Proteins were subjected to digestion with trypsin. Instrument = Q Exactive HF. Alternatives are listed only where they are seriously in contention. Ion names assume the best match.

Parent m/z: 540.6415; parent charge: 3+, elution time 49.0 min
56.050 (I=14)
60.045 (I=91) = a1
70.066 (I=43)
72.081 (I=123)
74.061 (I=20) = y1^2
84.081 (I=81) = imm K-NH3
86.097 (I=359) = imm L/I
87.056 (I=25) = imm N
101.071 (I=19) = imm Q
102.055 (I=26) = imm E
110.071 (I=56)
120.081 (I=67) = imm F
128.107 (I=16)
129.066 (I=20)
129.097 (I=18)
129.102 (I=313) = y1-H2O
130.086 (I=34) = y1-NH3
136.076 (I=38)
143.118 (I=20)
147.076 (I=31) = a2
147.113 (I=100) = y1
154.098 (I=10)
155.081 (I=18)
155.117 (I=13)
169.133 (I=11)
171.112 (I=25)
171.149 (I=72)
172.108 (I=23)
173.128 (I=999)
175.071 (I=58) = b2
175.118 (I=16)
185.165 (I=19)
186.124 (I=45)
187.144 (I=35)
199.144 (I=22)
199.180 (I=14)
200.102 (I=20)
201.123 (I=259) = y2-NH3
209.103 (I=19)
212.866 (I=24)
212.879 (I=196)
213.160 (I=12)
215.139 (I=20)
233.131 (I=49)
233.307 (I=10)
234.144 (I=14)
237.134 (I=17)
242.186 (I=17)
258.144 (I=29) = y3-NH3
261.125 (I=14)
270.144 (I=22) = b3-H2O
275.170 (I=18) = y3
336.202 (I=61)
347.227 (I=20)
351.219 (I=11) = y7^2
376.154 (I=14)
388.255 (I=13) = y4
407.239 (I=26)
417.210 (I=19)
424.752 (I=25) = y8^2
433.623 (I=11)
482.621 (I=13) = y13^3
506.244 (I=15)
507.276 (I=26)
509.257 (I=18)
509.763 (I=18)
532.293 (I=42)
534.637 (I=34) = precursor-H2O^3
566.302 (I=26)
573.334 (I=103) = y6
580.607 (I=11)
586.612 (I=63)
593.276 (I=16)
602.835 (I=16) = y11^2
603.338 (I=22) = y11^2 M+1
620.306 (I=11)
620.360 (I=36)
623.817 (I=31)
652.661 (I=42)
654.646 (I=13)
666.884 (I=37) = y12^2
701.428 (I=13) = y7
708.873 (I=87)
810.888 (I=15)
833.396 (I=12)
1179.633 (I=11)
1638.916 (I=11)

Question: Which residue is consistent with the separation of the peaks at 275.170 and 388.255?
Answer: The gap equals 113.085 and corresponds to leucine or isoleucine (L/I), which has a residue mass of 113.084.

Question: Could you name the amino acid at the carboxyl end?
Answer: K, that is, lysine.

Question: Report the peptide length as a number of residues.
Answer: 15 residues long.

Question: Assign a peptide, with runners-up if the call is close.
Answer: SSLKEINFKGQLGAK
Probability: 99%